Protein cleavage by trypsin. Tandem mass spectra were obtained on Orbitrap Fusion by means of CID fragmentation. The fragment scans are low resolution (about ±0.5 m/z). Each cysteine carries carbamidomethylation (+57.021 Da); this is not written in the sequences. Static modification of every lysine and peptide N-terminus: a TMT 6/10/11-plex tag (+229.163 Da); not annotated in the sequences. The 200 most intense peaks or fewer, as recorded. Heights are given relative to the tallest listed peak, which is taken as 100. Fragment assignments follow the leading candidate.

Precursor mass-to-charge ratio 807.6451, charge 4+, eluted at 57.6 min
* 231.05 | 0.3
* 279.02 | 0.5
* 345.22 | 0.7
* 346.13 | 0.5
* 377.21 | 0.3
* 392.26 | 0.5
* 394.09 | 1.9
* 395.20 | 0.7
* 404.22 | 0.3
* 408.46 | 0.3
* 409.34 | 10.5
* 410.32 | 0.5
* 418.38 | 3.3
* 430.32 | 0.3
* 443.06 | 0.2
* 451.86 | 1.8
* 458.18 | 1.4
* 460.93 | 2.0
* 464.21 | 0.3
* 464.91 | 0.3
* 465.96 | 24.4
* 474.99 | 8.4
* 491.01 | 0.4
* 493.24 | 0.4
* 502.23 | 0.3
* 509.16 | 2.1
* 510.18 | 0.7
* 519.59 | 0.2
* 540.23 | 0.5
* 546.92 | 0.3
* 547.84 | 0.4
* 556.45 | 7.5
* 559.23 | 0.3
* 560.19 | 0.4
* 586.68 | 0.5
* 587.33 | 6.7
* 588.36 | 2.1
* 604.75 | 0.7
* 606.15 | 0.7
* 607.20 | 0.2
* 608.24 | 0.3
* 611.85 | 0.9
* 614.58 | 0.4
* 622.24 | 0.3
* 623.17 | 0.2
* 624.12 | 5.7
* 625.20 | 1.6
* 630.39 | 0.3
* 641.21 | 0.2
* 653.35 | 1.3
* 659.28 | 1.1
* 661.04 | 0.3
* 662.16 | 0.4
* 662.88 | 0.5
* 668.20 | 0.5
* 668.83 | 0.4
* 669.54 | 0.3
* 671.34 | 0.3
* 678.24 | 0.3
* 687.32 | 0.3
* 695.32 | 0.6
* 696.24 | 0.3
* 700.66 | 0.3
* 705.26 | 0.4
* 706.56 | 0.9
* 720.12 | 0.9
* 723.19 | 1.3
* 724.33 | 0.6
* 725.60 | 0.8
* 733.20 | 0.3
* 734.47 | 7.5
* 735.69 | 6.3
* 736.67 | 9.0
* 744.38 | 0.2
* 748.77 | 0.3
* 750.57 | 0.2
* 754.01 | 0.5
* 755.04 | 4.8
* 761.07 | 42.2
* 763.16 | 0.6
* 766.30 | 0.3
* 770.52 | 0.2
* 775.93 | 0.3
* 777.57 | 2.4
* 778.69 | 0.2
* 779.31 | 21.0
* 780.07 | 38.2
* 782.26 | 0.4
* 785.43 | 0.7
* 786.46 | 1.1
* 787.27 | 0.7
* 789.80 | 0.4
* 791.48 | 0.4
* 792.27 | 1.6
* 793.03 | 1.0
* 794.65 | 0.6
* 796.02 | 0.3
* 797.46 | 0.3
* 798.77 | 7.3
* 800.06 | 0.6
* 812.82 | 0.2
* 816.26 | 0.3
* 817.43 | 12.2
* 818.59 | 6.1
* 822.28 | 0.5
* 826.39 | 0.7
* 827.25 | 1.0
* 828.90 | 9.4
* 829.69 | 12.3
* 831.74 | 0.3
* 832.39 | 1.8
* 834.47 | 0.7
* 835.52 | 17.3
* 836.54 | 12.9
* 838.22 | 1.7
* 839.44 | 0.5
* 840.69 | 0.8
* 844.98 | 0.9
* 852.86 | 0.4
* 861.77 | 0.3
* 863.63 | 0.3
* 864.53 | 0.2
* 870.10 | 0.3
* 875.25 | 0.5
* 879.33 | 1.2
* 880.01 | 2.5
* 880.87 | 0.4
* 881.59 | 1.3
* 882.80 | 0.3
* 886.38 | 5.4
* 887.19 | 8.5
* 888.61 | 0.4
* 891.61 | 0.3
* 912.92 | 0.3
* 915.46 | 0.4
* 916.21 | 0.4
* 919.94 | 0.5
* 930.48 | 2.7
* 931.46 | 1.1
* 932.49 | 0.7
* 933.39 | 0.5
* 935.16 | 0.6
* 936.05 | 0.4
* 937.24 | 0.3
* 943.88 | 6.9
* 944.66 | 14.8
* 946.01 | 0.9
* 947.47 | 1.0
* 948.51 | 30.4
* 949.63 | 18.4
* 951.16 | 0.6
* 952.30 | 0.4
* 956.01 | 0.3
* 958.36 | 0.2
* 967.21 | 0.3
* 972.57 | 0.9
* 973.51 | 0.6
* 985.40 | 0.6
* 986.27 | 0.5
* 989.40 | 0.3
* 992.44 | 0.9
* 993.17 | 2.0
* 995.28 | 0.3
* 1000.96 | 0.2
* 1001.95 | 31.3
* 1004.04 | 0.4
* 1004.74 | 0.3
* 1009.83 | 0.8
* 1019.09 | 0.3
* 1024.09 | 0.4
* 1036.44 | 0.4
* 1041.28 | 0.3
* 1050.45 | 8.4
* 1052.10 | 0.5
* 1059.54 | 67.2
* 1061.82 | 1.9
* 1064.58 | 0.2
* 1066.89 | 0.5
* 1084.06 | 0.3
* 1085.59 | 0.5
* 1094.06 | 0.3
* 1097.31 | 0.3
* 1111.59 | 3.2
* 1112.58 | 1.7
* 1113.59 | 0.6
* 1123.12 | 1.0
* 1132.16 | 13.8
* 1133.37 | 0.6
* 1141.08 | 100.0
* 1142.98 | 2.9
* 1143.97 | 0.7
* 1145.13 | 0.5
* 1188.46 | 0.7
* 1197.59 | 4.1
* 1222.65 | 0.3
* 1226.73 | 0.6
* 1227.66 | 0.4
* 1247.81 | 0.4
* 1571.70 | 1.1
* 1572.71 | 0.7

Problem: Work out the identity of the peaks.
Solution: b(5)^2+ (418.38) | b(6)^2+ (474.99) | y(4) (556.45) | b(3) (587.33) | b(3) iso1 (588.36) | b(4) (734.47) | y(19)^3+ (761.07) | y(13)^2+ (779.31) | y(20)^3+ (798.77) | b(5)-18 (817.43) | b(5)-18 iso1 (818.59) | y(14)^2+ (828.90) | b(5) (835.52) | y(15)^2+ (886.38) | b(6)-18 (930.48) | b(6)-18 iso1 (931.46) | y(16)^2+ (943.88) | b(6) (948.51) | b(6) iso1 (949.63) | y(17)^2+ or b(15)^2+ (1001.95) | y(18)-18^2+ or y(18)-17^2+ (1050.45) | b(7) (1111.59) | b(7) iso1 (1112.58)

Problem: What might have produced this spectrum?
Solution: {"DLEFTIYDDDDVSPFLEGLEERPQR": "secure"}

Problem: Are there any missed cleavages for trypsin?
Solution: None.

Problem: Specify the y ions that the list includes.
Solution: y4, y13, y14, y15, y16, y19 and y20.

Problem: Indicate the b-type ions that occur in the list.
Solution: b3, b4, b5, b6 and b7.

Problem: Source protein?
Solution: Proteasome subunit alpha type-1 (PSMA1, P25786), residues 218 to 242.